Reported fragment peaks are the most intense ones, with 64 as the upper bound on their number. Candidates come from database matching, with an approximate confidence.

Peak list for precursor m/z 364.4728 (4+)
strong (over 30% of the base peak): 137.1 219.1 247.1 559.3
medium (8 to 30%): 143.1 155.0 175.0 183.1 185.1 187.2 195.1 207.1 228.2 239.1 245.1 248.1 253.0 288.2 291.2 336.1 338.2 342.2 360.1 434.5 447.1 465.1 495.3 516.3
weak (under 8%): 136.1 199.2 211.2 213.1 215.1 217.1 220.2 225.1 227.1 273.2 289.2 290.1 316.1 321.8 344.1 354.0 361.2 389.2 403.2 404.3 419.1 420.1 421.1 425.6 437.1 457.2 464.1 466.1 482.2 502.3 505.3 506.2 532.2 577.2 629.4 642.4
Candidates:
1. FVLPLQDHTIK(+8.01)K(+8.01) 0.99
Elemental formula: C56[13C]12H111N13[15N]4O17
Precursor error: -0.5 ppm
Share of listed intensity explained: 35%
Measured neutral mass: 1453.862 Da
Order not shown by the fragments: F1-V2, L3-P4, L5-D7, T9-I10
Assignments:
y1-H2O 137.1
b2 247.1
a2 219.1
y1 155.0
b3-H2O 342.2
y2 291.2
y4 505.3
y5 642.4
b4 457.2

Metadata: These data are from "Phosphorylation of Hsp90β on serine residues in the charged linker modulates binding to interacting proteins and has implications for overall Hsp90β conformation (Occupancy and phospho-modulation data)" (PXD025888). In terms of species, the sample is from Homo sapiens. Which instrument? Orbitrap Fusion. Fragment m/z values are accurate only to about 0.5.